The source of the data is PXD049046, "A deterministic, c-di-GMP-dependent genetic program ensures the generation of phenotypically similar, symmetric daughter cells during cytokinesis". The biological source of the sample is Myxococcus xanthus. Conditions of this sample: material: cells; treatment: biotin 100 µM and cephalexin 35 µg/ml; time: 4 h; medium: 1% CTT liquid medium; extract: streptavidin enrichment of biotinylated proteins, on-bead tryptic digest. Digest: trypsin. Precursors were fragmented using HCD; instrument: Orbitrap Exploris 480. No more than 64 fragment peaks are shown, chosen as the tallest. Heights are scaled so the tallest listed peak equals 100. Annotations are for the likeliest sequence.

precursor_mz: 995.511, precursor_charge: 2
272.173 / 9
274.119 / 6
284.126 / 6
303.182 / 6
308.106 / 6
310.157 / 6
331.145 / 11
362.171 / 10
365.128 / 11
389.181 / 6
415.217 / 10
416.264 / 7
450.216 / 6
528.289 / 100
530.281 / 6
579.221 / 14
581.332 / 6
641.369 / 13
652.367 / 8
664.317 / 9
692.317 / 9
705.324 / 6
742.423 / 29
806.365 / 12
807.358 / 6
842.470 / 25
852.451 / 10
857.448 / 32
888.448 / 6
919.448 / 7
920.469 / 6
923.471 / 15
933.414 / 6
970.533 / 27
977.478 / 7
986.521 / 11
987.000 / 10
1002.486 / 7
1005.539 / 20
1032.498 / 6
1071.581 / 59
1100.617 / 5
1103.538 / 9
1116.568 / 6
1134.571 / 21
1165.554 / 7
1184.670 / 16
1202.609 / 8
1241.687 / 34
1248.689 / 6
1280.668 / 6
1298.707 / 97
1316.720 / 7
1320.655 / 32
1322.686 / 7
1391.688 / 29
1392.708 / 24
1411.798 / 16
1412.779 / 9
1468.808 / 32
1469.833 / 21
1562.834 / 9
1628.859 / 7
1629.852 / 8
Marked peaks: 303.182 y3 +GAR, 528.289 y5 +PQ, 641.369 y6 +L, 742.423 y7 +T, 857.448 y8 +D, 970.533 y9 +L, 1071.581 y10 +T, 1184.670 y11 +L, 1241.687 y12 +G, 1298.707 y13 +G, 1411.798 y14 +L, 1468.808 y15 +G, 1628.859 y16 +C[Carbamidomethyl], 888.448 y17²⁺ +F, 362.171 b3 +DVF, 579.221 b5 +C[Carbamidomethyl]G, 692.317 b6 +L, 806.365 b8 +GG, 919.448 b9 +L, 1002.486 b10-H2O, 664.317 a6, 986.521 prec-H2O²⁺, 987.000 prec-NH3²⁺, 308.106 internal FC[Carbamidomethyl], 331.145 internal C[Carbamidomethyl]GL, 365.128 internal FC[Carbamidomethyl]G, 1629.852 y16 13C
ID: DVFC[Carbamidomethyl]GLGGLTLDTLPQGAR
Confidence: 99%
Competing matches: n/a
PTMs: carbamidomethylation on C4
Calculated mass: 1988.9990 Da
Share of listed intensity explained: 61%
Bond coverage: 14 of 18
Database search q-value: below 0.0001
Source protein: Porphobilinogen deaminase (hemC, Q1D8Z8)
Protein's organism: Myxococcus xanthus
Measured neutral mass: 1989.007 Da
Stretches of unproven order: D1-V2, P15-Q16, G17-R19